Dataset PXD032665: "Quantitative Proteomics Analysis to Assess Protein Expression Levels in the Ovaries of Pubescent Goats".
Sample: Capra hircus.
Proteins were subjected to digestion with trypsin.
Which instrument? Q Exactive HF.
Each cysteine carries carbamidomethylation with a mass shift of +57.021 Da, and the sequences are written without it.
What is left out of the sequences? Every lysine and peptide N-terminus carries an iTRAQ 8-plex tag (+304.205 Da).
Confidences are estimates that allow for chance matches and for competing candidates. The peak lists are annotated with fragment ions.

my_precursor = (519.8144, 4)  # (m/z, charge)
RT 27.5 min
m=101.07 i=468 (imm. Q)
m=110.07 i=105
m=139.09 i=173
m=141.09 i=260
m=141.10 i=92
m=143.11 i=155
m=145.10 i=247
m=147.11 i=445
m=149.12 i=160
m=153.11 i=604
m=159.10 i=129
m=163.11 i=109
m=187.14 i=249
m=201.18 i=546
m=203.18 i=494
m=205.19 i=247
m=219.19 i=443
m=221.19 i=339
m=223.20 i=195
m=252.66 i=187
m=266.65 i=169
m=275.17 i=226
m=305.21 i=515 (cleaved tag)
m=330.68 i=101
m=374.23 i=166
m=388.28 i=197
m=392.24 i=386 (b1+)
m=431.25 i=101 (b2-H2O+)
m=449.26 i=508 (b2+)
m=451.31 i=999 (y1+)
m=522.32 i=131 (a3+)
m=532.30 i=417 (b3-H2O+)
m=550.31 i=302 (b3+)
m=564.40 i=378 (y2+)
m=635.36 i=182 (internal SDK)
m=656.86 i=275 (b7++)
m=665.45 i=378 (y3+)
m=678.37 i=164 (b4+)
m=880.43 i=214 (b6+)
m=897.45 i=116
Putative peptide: SGTQSDKVTLK, high
Elemental formula: C69[13C]21H158N23[15N]3O28
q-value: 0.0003
From protein: Vigilin (HDLBP, A0A452FND3)
Location: 840-850
Precursor neutral mass: 2075.228 Da
Stretches of unproven order: S5-D6